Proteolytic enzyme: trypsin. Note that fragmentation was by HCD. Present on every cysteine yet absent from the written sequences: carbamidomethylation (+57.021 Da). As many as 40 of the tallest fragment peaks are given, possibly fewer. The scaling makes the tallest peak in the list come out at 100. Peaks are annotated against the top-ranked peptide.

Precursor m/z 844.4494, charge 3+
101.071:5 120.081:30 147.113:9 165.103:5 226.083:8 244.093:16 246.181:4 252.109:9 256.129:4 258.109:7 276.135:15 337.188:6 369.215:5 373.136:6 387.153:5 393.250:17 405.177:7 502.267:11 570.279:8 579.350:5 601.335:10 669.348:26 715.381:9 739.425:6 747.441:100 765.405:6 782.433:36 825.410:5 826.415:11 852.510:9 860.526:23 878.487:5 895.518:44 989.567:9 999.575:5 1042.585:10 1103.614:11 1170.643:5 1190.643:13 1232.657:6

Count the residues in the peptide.
21 residues in total.

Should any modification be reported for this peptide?
Yes. Modification entry: carbamylation on the N-terminus.

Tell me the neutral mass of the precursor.
The calculation (m/z − 1.00728) × 3 returns 2530.326 Da.

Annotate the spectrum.
101.071 -> imm Q; 120.081 -> imm F; 147.113 -> y(1); 226.083 -> internal EN-H2O; 244.093 -> internal EN; 246.181 -> y(2); 256.129 -> internal PAS; 258.109 -> internal QE; 276.135 -> internal FQ; 369.215 -> internal IPAS; 373.136 -> internal EEN; 387.153 -> internal QEE; 393.250 -> y(3); 405.177 -> internal FQE; 502.267 -> internal PASVF; 570.279 -> b(4); 579.350 -> y(5); 601.335 -> internal PASVFV; 669.348 -> b(5); 747.441 -> y(7); 765.405 -> b(6)-NH3; 782.433 -> b(6); 860.526 -> y(8); 878.487 -> b(7)-NH3; 895.518 -> b(7); 989.567 -> y(9); 1042.585 -> b(8); 1103.614 -> y(10); 1170.643 -> b(9); 1232.657 -> y(11)

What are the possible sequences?
1) [+43.0058]-NHFKVLIFQEENEIPASVFVK, fairly high, 90%
2) NHFK[+43.0058]VLIFQEENEIPASVFVK, very low, 5%
The doubt is over which residue is modified.

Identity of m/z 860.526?
The peak at m/z 860.526 belongs to y(8), i.e. the last 8 residues (IPASVFVK), charge 1+.

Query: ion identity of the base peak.
m/z 747.441 is y(7): the last 7 residues (PASVFVK), charge 1+.

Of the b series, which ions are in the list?
b4, b5, b6, b7, b8 and b9.